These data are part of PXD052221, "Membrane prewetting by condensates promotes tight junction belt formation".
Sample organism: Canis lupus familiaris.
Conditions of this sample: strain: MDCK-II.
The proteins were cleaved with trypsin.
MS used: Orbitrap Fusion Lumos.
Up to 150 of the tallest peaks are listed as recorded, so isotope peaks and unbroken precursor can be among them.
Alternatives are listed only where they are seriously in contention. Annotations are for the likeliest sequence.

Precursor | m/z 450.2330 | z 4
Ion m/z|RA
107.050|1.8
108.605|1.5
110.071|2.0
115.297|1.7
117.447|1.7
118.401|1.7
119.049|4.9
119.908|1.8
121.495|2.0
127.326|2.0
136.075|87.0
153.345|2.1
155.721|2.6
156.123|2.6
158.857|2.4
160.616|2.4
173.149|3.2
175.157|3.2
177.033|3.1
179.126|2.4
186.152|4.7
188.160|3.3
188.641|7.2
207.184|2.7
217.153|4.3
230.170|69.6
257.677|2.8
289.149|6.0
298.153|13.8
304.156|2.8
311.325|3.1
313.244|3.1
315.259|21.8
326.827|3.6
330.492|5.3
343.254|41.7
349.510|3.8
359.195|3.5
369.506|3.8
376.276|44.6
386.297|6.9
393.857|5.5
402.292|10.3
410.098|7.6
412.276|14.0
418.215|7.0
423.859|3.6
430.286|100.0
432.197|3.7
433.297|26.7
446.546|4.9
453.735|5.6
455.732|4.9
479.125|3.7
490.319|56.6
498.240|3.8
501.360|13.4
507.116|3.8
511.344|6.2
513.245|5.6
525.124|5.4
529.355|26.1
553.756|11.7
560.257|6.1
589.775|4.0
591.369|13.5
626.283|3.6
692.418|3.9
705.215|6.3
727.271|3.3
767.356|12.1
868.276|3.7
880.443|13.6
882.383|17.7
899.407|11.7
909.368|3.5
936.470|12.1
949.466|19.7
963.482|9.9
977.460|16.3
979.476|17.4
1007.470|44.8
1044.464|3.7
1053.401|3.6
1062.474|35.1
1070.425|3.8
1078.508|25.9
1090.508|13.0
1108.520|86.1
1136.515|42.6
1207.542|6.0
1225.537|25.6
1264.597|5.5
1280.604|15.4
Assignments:
m/z 376.276: y1
m/z 188.641: y1(2+)
m/z 433.297: y2
m/z 217.153: y2(2+)
m/z 490.319: y3
m/z 591.369: y4
m/z 553.756: y8(2+)
m/z 343.254: b1
m/z 430.286: b2
m/z 529.355: b3
m/z 692.418: b4
m/z 1136.515: b7
m/z 1207.542: b8
m/z 626.283: y9-18(2+)
m/z 412.276: b2-18
m/z 511.344: b3-18
m/z 315.259: a1
m/z 402.292: a2
m/z 501.360: a3
m/z 1108.520: a7
m/z 136.075: immonium Y
m/z 230.170: intact tag
Assignment: [+229.1629]-ISVYYNEATGGK[+229.1629] plus a calcium ion in place of two protons (+37.947 Da), site not determined
Chance of being right: 90%
Alternatives: none in contention
Protein match: Tubulin beta chain (TUBB, A0A8I3MY05)
Position in protein: 47-58
Organism: Canis lupus